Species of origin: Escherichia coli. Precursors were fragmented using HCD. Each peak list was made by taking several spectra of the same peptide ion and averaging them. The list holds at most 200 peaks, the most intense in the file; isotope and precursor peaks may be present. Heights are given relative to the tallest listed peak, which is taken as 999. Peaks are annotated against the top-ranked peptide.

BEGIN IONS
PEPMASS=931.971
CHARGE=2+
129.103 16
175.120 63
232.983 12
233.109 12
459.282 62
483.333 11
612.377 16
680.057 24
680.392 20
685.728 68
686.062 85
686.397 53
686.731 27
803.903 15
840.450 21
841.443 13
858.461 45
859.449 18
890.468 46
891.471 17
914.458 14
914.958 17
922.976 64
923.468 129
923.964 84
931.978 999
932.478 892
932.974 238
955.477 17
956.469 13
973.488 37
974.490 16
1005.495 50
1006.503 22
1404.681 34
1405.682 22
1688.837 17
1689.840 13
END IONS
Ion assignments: y1+ at 175.12 | y3+ at 459.28 | b4+ at 483.33 | b5+ at 612.38 | y13++ at 803.90 | y7-H2O+ at 840.45 | y7-H2O+ 13C at 841.44 | y7+ at 858.46 | b7+ at 890.47 | b7+ 13C at 891.47 | p-H2O++ at 922.98 | p-NH3++ at 923.47 | p-NH3++ 13C at 923.96 | p++ at 931.98 | p++ 13C at 932.48 | p++ 13C2 at 932.97 | y8-H2O+ at 955.48 | y8-H2O+ 13C at 956.47 | y8+ at 973.49 | y8+ 13C at 974.49 | b8+ at 1005.50 | b8+ 13C at 1006.50 | b12+ at 1404.68 | b12+ 13C at 1405.68 | b14+ at 1688.84 | b14+ 13C at 1689.84
Peptide: KQLLEYDDVANDQRR (0.99)
Formula: C78H127N25O28 | Intensity explained: 89% | Protein: Protein translocase subunit SecA (secA, P10408) | Residues: 643-657 | Organism: Escherichia coli